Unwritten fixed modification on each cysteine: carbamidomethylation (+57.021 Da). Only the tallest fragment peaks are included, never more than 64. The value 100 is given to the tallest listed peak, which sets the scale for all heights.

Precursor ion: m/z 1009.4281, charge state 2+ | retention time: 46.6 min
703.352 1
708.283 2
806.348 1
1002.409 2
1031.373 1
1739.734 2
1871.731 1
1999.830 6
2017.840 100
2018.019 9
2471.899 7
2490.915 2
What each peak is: 703.35 y6+; 1739.73 y13+; 708.28 b5+; 1031.37 b7+; 1871.73 b14+; 2017.84 p+
Best match: FMEHYYCFHGHQFSK, probability 90%
Precursor error: +0.8 ppm | Matched intensity: 80% | Backbone bonds with an ion: 5 of 14 | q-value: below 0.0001 | Observed mass: 2016.842 Da

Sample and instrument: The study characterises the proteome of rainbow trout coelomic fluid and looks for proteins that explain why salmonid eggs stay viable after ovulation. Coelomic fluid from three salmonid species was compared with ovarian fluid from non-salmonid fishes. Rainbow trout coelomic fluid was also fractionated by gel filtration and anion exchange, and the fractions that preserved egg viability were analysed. Peptides were generated by digestion with trypsin. Instrument for these spectra: timsTOF Pro.